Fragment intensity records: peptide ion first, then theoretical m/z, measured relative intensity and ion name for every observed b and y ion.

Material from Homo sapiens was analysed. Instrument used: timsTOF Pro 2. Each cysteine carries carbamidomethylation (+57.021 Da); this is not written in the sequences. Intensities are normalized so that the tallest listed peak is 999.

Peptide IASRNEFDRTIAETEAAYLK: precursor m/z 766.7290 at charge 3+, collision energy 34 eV
260.197 524 y2
423.260 568 y3
428.262 502 b4
494.297 149 y4
565.334 497 y5
671.347 618 b6
683.372 999 y12^2
867.426 701 b15^2
902.945 541 b16^2
924.467 298 y8
933.442 353 b8
938.463 662 b17^2
995.504 215 y9
1019.995 856 b18^2
1076.537 326 b19^2
1365.737 276 y12

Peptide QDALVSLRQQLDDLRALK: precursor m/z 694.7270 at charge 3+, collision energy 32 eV
244.093 999 b2
244.171 723 y4^2
300.713 914 y5^2
315.130 296 b3
358.227 894 y6^2
428.214 828 b4
506.283 493 b9^2
527.282 894 b5
536.311 776 y9^2
570.312 296 b10^2
600.419 835 y5
614.314 631 b6
715.446 467 y6
734.933 789 y12^2
778.449 710 y13^2
827.984 723 y14^2
830.473 486 y7
884.526 848 y15^2
920.044 802 y16^2
943.557 605 y8
977.558 789 y17^2
1011.558 283 b9
1071.616 513 y9

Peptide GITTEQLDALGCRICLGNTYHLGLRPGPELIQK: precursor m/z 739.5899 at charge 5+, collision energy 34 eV
373.208 733 b4
441.258 590 y8^2
502.251 610 b5
604.362 843 y11^2
630.309 642 b6
727.435 188 y6
729.433 999 y13^2
743.393 500 b7
810.965 506 y14^2
881.509 480 y8
929.457 629 b9
947.021 525 y17^2
1003.563 272 y18^2
1207.716 285 y11

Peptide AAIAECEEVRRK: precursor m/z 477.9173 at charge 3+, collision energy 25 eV
488.753 429 y7^2
553.275 442 y8^2
558.383 463 y4
588.793 926 y9^2
645.335 999 y10^2
680.854 403 y11^2

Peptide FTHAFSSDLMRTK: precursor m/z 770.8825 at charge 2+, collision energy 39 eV
248.160 901 y2
386.182 736 b3
404.262 548 y3
457.219 586 b4
535.302 999 y4
604.288 781 b5
648.386 466 y5
691.320 203 b6
850.445 406 y7
893.379 436 b8
937.477 631 y8
1084.546 481 y9
1137.503 518 b10
1155.583 992 y10
1292.642 158 y11
1293.604 368 b11

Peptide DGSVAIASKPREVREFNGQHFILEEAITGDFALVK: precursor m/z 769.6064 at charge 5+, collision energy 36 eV
260.088 649 b3
359.156 956 b4
359.265 606 y3
430.193 342 b5
543.277 578 b6
577.371 657 y5
701.346 364 b8
749.419 757 y7
829.441 257 b9
850.467 871 y8
963.551 599 y9
994.528 999 y18^2
1021.524 906 b19^2
1034.588 435 y10
1090.054 385 b20^2
1163.588 492 b21^2
1163.631 421 y11
1220.130 671 b22^2

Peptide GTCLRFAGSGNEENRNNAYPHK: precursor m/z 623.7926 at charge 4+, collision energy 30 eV
284.172 526 y2
381.224 281 y3
475.729 606 b9^2
544.288 415 y4
557.281 446 y9^2
561.261 196 b11^2
588.292 375 b5
615.325 308 y5
621.802 482 y10^2
686.324 450 y11^2
735.361 245 b6
743.345 562 y12^2
771.856 598 y13^2
806.398 776 b7
815.372 375 y14^2
843.883 513 y15^2
863.419 999 b8
950.451 250 b9
999.512 401 y8
1007.473 250 b10
1104.996 366 b20^2
1121.516 317 b11

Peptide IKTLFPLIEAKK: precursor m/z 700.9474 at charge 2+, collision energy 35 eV
242.186 484 b2
275.208 394 y2
343.234 399 b3
346.245 691 y3
456.318 530 b4
475.287 348 y4
588.372 227 y5
603.386 500 b5
700.439 323 b6
701.456 631 y6
798.508 999 y7
813.523 429 b7
945.577 429 y8
1058.661 459 y9
1126.687 383 b10
1159.708 444 y10
1254.782 282 b11

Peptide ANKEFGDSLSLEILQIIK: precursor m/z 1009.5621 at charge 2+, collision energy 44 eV
373.281 772 y3
443.225 699 b4
501.340 563 y4
590.293 481 b5
614.424 618 y5
647.315 699 b6
727.508 763 y6
762.342 518 b7
849.374 999 b8
856.550 718 y7
969.634 518 y8
1049.490 363 b10
1056.666 281 y9
1256.782 981 y11
1371.809 636 y12
1404.701 509 b13
1428.831 581 y13
1575.899 263 y14

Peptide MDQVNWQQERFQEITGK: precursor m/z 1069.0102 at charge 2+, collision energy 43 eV
375.133 648 b3
418.266 999 y4
547.309 617 y5
675.367 839 y6
822.436 584 y7
1315.585 500 b10

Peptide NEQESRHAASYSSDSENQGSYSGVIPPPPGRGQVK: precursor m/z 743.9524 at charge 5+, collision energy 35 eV
371.222 467 y7^2
441.197 771 b7^2
468.275 369 y9^2
512.234 334 b9^2
516.801 999 y10^2
573.343 380 y11^2
622.877 323 y12^2
637.281 353 b11^2
651.388 612 y13^2
680.797 216 b12^2
694.904 228 y14^2
741.437 190 y7
744.327 91 b6
776.436 406 y15^2
781.827 350 b14^2
819.952 403 y16^2
825.343 148 b15^2
838.489 254 y8
848.462 406 y17^2
881.386 163 b7
889.864 372 b16^2
935.542 372 y9
946.886 156 b17^2
969.513 353 y19^2
1032.595 361 y10
1039.426 361 b19^2
1082.942 517 b20^2
1236.500 619 b23^2
1286.034 285 b24^2